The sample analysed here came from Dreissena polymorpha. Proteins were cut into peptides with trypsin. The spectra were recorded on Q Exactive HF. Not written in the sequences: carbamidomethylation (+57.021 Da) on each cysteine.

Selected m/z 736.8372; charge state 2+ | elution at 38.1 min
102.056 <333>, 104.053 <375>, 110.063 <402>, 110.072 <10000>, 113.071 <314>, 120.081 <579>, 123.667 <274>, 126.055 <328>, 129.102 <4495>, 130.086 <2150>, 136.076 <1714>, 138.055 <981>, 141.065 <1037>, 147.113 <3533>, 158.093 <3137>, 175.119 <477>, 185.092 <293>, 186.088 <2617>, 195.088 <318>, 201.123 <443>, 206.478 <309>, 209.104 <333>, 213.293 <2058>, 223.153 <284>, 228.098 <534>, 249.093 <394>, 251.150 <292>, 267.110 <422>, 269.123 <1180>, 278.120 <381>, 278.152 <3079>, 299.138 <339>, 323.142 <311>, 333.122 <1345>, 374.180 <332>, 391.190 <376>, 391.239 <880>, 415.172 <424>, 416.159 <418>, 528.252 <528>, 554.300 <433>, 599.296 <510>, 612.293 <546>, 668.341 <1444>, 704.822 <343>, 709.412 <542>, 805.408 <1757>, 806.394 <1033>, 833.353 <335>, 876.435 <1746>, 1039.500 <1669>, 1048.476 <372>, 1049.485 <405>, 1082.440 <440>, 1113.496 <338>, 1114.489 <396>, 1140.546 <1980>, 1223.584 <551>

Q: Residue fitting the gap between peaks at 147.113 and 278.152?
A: The residue matching the gap of 131.039 is methionine (M), residue mass 131.040.

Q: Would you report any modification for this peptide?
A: Yes, the peptide is modified: oxidation on M3.

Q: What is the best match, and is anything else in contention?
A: NAM[Oxidation]TYAHNYLMK 99%

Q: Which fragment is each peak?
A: 110.07 Imm-H, 129.10 y1-H2O, 147.11 y1, 158.09 a2, 278.15 y2, 186.09 b2, 130.09 y1-NH3, 1140.55 y9, 805.41 y6, 876.44 y7, 136.08 Imm-Y, 1039.50 y8, 668.34 y5, 333.12 b3, 269.12 b3-CH4SO, 391.24 y3, 1223.58 y10-CH4SO, 528.25 int(HNYL), 1082.44 b9, 554.30 y4, 415.17 int(HNY), 416.16 b4-H2O, 104.05 Imm-M, 209.10 int(AH)

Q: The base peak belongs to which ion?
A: For m/z 110.072, the assignment is Imm-H: the immonium ion of histidine.

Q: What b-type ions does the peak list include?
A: b2, b3 and b9.

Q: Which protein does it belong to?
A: Actin-modulator (DPMN_121119, A0A9D4GPX7), residues 329 to 340; the same sequence is also encoded elsewhere (other genes: 3).

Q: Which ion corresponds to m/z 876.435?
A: m/z 876.435 is identified as y7, representing the last 7 residues (AHNYLMK), charge 1+.